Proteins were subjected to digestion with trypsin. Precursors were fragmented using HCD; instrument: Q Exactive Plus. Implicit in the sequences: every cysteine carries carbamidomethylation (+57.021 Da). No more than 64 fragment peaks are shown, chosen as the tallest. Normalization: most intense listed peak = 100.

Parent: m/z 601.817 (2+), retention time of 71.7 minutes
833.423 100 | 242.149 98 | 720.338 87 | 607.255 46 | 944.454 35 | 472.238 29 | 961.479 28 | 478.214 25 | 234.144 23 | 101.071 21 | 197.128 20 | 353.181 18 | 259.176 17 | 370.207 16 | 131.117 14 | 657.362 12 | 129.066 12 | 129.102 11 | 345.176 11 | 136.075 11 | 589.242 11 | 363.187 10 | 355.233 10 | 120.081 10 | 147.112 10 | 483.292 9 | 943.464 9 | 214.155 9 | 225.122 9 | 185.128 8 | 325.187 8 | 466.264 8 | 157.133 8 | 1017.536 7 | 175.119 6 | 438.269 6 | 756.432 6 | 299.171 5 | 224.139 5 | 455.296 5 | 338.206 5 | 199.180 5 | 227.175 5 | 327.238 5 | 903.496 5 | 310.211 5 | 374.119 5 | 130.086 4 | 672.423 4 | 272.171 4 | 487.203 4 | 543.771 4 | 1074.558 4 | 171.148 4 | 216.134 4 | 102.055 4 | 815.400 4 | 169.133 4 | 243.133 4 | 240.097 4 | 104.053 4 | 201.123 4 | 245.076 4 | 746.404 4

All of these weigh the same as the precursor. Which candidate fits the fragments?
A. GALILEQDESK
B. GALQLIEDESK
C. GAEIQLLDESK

Option B.

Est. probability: 99%
Peaks accounted for: 147.112 (y1), 234.144 (y2), 363.187 (y3), 478.214 (y4), 607.255 (y5), 720.338 (y6), 833.423 (y7), 961.479 (y8), 1074.558 (y9), 129.066 (b2), 242.149 (b3), 370.207 (b4), 483.292 (b5), 129.102 (y1-H2O), 130.086 (y1-NH3), 216.134 (y2-H2O), 345.176 (y3-H2O), 589.242 (y5-H2O), 943.464 (y8-H2O), 944.454 (y8-NH3), 472.238 (y8-H2O++), 224.139 (b3-H2O), 353.181 (b4-NH3), 466.264 (b5-NH3), 101.071 (a2), 214.155 (a3), 455.296 (a5), 157.133 (int. AL-CO), 185.128 (int. AL), 199.180 (int. LI-CO), 225.122 (int. IE-H2O), 227.175 (int. LI), 243.133 (int. IE), 245.076 (int. ED), 355.233 (int. LQL), 374.119 (int. EDE), 487.203 (int. IEDE), 102.055 (imm(E))